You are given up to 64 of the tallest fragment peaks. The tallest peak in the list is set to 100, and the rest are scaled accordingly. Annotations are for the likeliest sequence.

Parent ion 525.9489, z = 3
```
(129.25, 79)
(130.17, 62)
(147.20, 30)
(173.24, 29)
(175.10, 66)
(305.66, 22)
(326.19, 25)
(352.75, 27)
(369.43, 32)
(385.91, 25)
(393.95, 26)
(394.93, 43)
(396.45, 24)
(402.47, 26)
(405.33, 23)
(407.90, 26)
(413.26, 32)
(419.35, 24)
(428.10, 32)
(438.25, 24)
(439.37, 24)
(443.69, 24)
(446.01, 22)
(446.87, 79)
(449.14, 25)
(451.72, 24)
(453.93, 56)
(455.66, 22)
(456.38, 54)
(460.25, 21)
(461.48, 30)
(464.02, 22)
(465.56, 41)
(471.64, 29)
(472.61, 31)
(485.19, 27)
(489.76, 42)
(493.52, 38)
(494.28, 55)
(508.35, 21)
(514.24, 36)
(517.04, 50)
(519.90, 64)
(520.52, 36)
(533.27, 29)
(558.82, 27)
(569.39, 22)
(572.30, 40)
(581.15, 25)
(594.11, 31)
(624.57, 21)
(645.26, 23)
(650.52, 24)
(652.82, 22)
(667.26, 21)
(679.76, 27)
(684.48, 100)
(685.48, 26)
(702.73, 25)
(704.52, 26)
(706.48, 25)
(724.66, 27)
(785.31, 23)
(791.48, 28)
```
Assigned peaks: 147.20 y1, 461.48 y4, 704.52 y6, 791.48 y7, 396.45 y7^2, 446.87 y8^2, 456.38 b4, 569.39 b5, 684.48 b6, 453.93 b12^3, 439.37 b4-17, 129.25 a1 or y1-18, 685.48 b6 13C
Ranking:
1. RVVTIDTSKDENAK | 99%
Mods: none
Formula: C65H114N20O25
Calculated mass: 1574.8264 Da
Intensity explained: 27%
Backbone bonds with an ion: 8 of 13
Protein match: Peptide deformylase (def, B7KVW5)
Protein's organism: Methylorubrum extorquens

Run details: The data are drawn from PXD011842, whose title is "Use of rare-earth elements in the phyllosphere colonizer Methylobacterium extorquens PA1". Species sampled: Methylorubrum extorquens PA1. The sample: strain: PA1; material: bacterial cells. The proteins were cleaved with trypsin. Fragmentation was carried out by HCD, with Orbitrap Fusion as the instrument. Fragment m/z values are accurate only to about 0.5.